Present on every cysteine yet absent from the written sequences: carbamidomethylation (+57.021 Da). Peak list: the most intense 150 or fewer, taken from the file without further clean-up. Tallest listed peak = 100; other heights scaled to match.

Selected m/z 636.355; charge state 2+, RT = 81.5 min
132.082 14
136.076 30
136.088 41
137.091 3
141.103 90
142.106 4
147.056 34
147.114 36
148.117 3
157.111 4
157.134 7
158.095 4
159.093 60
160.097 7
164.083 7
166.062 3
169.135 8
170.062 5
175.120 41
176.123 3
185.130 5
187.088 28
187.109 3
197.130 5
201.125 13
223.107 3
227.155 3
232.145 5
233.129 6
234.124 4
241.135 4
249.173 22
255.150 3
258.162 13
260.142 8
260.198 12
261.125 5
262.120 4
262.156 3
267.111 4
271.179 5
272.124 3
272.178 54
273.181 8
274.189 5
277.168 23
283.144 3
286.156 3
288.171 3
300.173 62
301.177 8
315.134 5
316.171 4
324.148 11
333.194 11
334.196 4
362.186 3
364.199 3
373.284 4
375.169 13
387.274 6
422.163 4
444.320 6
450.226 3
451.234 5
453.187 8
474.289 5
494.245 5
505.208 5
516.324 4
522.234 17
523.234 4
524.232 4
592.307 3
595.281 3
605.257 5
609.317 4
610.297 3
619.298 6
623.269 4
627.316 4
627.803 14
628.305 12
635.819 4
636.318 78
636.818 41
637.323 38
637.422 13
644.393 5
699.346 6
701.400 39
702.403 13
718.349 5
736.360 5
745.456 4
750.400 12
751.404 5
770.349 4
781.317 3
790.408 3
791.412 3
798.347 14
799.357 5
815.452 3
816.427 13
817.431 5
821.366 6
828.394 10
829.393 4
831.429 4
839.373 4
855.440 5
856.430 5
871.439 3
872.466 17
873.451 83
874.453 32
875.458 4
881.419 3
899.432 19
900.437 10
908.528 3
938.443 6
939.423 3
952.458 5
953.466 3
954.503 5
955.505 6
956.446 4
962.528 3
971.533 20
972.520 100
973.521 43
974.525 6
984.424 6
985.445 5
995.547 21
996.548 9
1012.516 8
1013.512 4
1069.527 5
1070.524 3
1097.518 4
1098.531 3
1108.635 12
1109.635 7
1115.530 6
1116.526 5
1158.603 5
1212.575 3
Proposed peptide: (+26)-HLSYTAEALLK
P(correct): 65%
Ions assigned:
imm(Y) 136.076
a1+ 136.088
a1+ M+1 137.091
y1+ 147.114
y1+ M+1 148.117
b1+ 164.083
a2+ 249.173
y2+ 260.198
internal AEA 272.124
b2+ 277.168
b3+ 364.199
y3+ 373.284
y4+ 444.320
b5-H2O+ 610.297
b6+ 699.346
y7+ 745.456
b7+ 828.394
b7+ M+1 829.393
a8+ 871.439
b8-H2O+ 881.419
b8+ 899.432
b8+ M+1 900.437
y9+ 995.547
y9+ M+1 996.548
b9+ 1012.516
b9+ M+1 1013.512
y10+ 1108.635
y10+ M+1 1109.635

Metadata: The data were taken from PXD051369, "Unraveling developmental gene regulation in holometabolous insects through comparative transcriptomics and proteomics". Organism of origin: Bombyx mori. Recorded for this sample: material: whole animal; time: egg, freshly laid (white); stage: egg. Protease used: trypsin. Spectra were recorded on Orbitrap Exploris 480 using HCD fragmentation.